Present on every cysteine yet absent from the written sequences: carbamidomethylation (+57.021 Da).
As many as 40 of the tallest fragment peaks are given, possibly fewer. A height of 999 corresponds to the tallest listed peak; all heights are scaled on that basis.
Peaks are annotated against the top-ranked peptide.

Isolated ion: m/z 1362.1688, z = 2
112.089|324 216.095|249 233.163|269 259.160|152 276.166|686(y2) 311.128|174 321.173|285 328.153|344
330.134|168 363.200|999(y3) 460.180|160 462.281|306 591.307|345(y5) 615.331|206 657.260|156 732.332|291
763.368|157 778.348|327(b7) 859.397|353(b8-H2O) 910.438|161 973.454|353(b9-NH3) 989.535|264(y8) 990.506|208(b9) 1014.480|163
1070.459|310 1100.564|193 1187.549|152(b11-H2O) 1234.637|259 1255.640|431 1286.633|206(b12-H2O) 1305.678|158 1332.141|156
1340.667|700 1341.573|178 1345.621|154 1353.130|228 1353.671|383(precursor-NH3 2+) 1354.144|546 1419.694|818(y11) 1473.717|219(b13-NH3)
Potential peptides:
1. VNNTFDSVLNTVWEDNLK[Carbamyl]EVSTR, outside chance
Observed mass: 2722.323 Da

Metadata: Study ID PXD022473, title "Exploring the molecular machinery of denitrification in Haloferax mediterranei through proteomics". Species sampled: Haloferax mediterranei ATCC 33500. Sample conditions: strain: R-4 (ATCC 33500); material: membrane fraction (detergent micelles); genotype: wild type; treatment: anaerobic with 50 mM nitrate (denitrifying); time: 6 days anaerobic incubation; medium: 20% salt water with 0.5% yeast extract; extract: Triton X-100 solubilised membrane proteins; method: reversed-phase peptide LC, positive ESI QTOF, Auto MS/MS. Proteolysis: trypsin. The technique used to fragment the peptides was CID.